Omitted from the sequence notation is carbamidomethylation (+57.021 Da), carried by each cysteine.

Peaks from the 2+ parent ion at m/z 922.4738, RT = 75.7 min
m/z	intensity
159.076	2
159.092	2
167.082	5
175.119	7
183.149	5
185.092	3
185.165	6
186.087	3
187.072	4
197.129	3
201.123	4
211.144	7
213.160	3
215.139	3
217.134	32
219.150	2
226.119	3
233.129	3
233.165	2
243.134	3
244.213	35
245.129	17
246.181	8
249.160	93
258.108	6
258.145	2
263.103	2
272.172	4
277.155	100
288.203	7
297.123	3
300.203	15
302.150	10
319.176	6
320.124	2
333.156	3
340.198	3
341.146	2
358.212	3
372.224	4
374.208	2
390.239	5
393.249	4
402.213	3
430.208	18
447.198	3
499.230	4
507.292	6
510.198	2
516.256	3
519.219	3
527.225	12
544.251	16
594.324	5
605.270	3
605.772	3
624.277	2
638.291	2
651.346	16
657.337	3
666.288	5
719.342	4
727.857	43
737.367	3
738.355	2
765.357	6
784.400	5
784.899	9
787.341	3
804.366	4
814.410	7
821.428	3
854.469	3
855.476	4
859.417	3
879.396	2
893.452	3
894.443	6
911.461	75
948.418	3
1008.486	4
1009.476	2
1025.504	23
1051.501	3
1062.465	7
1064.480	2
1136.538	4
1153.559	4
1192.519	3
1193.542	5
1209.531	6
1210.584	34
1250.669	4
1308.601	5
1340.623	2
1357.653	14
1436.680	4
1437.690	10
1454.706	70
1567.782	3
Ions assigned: y2 = 246.181 | y3 = 393.249 | y4 = 507.292 | y5 = 594.324 | y6 = 651.346 | y7 = 814.410 | y8 = 911.461 | y9 = 1025.504 | y10 = 1153.559 | y11 = 1210.584 | y12 = 1357.653 | y13 = 1454.706 | y13^2 = 727.857 | y14 = 1567.782 | y14^2 = 784.400 | b2 = 277.155 | b3 = 390.239 | y8-H2O = 893.452 | y8-NH3 = 894.443 | y9-NH3 = 1008.486 | y10-NH3 = 1136.538 | y12-NH3 = 1340.623 | y13-NH3 = 1437.690 | y13-NH3^2 = 719.342 | b3-H2O = 372.224 | a2 = 249.160 | internal IP-CO = 183.149 | internal GQ = 186.087 | internal IP = 211.144 | internal PF-CO = 217.134 | internal PF = 245.129 | internal PFG = 302.150 | internal FGQ = 333.156 | internal IPF = 358.212 | internal YIP = 374.208 | internal PFGQ = 430.208 | internal FGQN = 447.198 | internal PYGSN = 519.219 | internal PFGQN = 544.251 | internal PYGSNF = 666.288 | y14^2 isotope = 784.899
Likeliest peptide: LYIPFGQNPYGSNFVK [99%]
Modifications: none | Elemental formula: C89H126N20O23 | Calculated monoisotopic mass: 1842.9305 Da | Intensity explained: 73% | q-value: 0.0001 | Protein match: HEAT repeat domain containing protein (EHI_097470, C4M930) | Residues: 715-730 | Organism: Entamoeba histolytica | Observed mass: 1842.933 Da

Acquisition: The analysed material came from Entamoeba histolytica HM-1:IMSS. Conditions of this sample: strain: HM-1:IMSS; material: trophozoites; genotype: empty vector (pEhEx-HA mock); treatment: DSP crosslinking; medium: BIS medium; extract: anti-HA co-immunoprecipitation eluate. The peptides come from proteins digested with trypsin. Data were collected on Orbitrap Fusion Lumos.